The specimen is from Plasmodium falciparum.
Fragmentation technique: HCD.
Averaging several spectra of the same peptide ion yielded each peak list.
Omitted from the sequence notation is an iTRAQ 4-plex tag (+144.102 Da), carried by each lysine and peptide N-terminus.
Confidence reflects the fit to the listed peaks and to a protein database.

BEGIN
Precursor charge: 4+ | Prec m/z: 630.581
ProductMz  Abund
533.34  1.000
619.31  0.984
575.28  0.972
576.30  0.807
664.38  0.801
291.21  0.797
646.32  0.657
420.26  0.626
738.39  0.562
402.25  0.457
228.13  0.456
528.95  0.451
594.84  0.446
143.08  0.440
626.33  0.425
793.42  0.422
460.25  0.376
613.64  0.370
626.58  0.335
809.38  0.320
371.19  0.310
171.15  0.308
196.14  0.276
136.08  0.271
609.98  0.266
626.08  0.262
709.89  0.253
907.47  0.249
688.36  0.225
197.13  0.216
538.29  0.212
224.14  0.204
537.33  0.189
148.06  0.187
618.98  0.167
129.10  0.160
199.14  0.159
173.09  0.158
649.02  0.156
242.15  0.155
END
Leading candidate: SIDDIIKDTEGHNEMLEK (very high)
Modifications: only the fixed ones | Chemical formula: C99[13C]9H179N26[15N]3O37S | Monoisotopic mass: 2518.2950 Da | Matched intensity: 66% | Bonds covered: 13 of 17 | Residues the ladder does not order: S1-D3, I6-K7, T9-E10
Interpreted peaks:
* 291.21 = y1
* 402.25 = y2-18
* 420.26 = y2
* 460.25 = b3
* 533.34 = y3
* 537.33 = b7^2
* 538.29 = b12^3
* 575.28 = b4
* 576.30 = b13^3
* 594.84 = b8^2
* 619.31 = b14^3
* 626.08 = parent-18^4
* 626.33 = parent-17^4
* 626.58 = parent-17^4 iso1
* 649.02 = y14^3
* 664.38 = y4
* 688.36 = b5
* 709.89 = b10^2
* 738.39 = b11^2
* 793.42 = y5
* 907.47 = y6